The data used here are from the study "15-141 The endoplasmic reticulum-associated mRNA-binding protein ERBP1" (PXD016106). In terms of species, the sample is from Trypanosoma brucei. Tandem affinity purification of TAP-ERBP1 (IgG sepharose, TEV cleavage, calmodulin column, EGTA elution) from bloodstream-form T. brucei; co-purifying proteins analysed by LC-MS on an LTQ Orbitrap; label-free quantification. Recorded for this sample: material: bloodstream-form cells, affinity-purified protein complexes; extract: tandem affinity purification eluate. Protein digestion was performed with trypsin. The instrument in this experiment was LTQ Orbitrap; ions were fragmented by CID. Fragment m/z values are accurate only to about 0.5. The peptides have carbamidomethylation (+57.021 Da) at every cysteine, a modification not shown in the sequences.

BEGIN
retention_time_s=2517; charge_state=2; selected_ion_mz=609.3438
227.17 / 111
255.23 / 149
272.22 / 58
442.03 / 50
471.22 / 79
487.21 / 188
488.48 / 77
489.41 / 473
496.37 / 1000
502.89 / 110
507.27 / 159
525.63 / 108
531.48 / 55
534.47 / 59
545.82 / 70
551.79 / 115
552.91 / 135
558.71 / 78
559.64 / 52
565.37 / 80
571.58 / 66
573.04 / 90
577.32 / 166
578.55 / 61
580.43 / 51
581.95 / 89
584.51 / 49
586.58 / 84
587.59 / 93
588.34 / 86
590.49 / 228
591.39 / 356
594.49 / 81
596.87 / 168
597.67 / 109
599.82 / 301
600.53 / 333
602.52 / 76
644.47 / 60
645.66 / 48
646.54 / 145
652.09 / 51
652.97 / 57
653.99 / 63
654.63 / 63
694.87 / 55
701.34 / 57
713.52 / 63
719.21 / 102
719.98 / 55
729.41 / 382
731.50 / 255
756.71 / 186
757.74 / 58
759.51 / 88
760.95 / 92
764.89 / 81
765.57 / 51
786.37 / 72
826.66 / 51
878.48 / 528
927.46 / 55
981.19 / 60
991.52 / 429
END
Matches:
#1 ILIM(ox)ELPTGSK | high, 99%
Formula: C54H96N12O17S; Share of listed intensity explained: 46%; Backbone bonds with an ion: 6 of 10; Taxon: Trypanosoma brucei; Residues whose order the peaks leave open: E5-L6, P7-T8, G9-K11
Peak assignments:
m/z 227.17: b2
m/z 471.22: y5-H2O
m/z 487.21: b4
m/z 489.41: y5
m/z 496.37: y9(2+)
m/z 552.91: y10(2+)
m/z 588.34: a5
m/z 600.53: precursor-H2O(2+)
m/z 729.41: b6
m/z 731.50: y7
m/z 878.48: y8
m/z 927.46: b8
m/z 991.52: y9